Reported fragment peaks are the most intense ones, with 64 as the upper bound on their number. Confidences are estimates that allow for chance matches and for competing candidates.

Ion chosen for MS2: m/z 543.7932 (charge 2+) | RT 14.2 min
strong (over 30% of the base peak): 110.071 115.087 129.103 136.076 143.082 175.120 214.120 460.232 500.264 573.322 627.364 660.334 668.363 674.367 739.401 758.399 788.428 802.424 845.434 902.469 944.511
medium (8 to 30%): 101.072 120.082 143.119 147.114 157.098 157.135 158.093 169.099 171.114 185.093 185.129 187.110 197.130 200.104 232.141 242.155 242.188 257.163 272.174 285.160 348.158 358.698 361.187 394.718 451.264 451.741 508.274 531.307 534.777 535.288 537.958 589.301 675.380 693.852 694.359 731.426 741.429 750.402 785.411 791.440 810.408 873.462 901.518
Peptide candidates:
- AAAAQTLGMPR	almost certain, 99%
PTMs: none
Formula: C45H79N15O14S
Explained intensity: 33%
Bond coverage: 9 of 10
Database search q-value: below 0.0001
Organism: Acididesulfobacillus acetoxydans
Neutral mass: 1085.572 Da
Residues the ladder does not order: G8-M9
Fragment ions:
mz,ion
101.072,imm Q
115.087,a2
143.082,b2
158.093,y1-NH3
175.120,y1
214.120,b3
257.163,a4
272.174,y2
285.160,b4
460.232,y4
508.274,y10++
534.777,p-H2O++
535.288,p-NH3++
573.322,y5
674.367,y6
785.411,y7-NH3
802.424,y7
873.462,y8
944.511,y9
Probable second peptide in the scan: LALKAIDEGR/2 at m/z 543.32, with b2 185.129, y2 232.141, y3 361.187, y5 589.301, y6 660.334, y7 788.428, y8 901.518

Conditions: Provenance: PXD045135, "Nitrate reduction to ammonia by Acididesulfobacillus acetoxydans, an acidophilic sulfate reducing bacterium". The sample derives from Acididesulfobacillus acetoxydans. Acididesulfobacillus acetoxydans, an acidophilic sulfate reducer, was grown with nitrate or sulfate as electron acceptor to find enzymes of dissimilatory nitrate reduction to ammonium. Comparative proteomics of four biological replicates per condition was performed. Sample details: strain: DSM 29876; material: cells; medium: anoxic basal medium with glycerol and yeast extract; time: mid-exponential phase; treatment: nitrate as electron acceptor (20 mM nitrate). The peptides come from proteins digested with trypsin. Fragmentation by HCD; spectra measured on Orbitrap Exploris 480.